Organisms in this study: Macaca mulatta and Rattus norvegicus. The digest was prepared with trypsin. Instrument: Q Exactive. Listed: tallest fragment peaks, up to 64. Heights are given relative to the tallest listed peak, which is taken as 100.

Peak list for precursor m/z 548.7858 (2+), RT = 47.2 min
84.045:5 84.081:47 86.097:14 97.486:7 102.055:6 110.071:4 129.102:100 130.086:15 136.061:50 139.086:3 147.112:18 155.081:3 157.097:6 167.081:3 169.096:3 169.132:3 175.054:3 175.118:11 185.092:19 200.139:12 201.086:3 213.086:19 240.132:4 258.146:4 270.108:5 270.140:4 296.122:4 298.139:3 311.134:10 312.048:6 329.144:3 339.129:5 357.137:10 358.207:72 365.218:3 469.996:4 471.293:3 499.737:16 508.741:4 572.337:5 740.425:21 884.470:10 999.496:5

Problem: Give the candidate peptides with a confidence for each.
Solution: PDGSPATLPGGK (almost certain)

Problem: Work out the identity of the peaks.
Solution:
129.102	y1-H2O
358.207	y4
84.081	immonium K-NH3
740.425	y8
213.086	b2
185.092	a2
147.112	y1
130.086	y1-NH3
86.097	immonium L/I
884.470	y10
357.137	b4
270.108	b3
339.129	b4-H2O
999.496	y11
572.337	y6
471.293	y5
169.096	int. PA
329.144	a4
155.081	int. PG

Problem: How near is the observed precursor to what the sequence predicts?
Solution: We calculate m/z 548.7853, so the error is +0.9 ppm.